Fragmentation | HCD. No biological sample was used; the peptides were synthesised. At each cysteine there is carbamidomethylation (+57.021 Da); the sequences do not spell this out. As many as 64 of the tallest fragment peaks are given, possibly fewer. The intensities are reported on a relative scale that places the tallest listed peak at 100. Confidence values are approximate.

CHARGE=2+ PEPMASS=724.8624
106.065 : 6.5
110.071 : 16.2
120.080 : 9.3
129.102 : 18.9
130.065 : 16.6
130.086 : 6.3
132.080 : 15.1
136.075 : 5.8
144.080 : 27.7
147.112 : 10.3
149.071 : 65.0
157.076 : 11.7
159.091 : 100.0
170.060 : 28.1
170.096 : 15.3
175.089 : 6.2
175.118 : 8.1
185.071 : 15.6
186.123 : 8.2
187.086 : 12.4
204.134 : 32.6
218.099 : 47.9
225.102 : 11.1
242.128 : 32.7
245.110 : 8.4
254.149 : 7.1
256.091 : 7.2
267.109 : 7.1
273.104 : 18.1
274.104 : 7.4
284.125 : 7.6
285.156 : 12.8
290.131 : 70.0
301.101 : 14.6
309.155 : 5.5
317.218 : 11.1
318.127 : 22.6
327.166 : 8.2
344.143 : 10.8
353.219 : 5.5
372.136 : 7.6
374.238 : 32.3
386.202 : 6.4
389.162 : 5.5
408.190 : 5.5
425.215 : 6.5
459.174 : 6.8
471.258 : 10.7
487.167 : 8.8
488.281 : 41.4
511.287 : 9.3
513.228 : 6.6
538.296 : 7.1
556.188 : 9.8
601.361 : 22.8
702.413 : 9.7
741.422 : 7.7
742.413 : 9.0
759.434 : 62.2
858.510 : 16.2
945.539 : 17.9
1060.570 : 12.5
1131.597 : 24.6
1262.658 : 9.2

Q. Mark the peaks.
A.
y1 +K	147.11
y2 +G	204.13
y3 +L	317.22
y4 +G	374.24
y5 +N	488.28
y6 +L	601.36
y7 +T	702.41
y8 +G	759.43
y9 +V	858.51
y10 +S	945.54
y11 +D	1060.57
y12 +A	1131.60
b2 +WM	318.13
b3 +A	389.16
y1-H2O	129.10
y1-NH3	130.09
y2-H2O	186.12
y5-NH3	471.26
y8-H2O	741.42
y8-NH3	742.41
a2	290.13
int ADS-H2O	256.09
int ADS	274.10
int LNG	285.16
int GTLN	386.20
Imm-W	159.09

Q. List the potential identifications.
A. WMADSVGTLNGLGK (very high)

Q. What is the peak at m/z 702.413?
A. The ion y7 accounts for m/z 702.413: the last 7 residues (TLNGLGK), charge 1+.

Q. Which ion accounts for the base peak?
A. Ion Imm-W is the peak at m/z 159.091: the immonium ion of tryptophan.

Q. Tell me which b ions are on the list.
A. b2 and b3.